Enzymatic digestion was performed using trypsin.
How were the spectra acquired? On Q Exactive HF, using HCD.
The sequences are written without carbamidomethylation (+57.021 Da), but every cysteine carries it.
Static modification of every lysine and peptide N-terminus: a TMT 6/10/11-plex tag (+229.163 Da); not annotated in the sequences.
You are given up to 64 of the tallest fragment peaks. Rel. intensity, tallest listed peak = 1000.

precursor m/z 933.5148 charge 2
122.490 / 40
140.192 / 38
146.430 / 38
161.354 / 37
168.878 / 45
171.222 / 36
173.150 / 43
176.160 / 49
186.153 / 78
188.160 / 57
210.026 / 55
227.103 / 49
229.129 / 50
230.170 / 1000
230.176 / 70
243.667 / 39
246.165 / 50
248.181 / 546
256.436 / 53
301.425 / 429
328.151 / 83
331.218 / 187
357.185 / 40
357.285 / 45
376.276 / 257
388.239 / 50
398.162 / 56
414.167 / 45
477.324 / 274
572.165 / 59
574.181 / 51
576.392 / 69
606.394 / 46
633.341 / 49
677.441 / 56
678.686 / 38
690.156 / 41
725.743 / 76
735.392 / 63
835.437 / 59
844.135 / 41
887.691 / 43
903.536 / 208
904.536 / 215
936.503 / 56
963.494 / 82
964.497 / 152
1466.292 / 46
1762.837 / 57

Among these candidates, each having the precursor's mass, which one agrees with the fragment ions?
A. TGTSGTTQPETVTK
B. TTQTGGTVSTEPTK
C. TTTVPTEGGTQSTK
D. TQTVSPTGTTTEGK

TGTSGTTQPETVTK (A). Per candidate, the matched b and y ions number 10 for A, 3 for B, 3 for C and 2 for D.

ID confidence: secure, 99%
Fragment ions: 230.170 (tag ion), 477.324 (y2), 376.276 (y1), 904.536 (y6 isotope), 903.536 (y6), 331.218 (b1), 328.151 (int PET), 963.494 (b8), 576.392 (y3), 835.437 (b7), 677.441 (y4), 388.239 (b2), 633.341 (b5)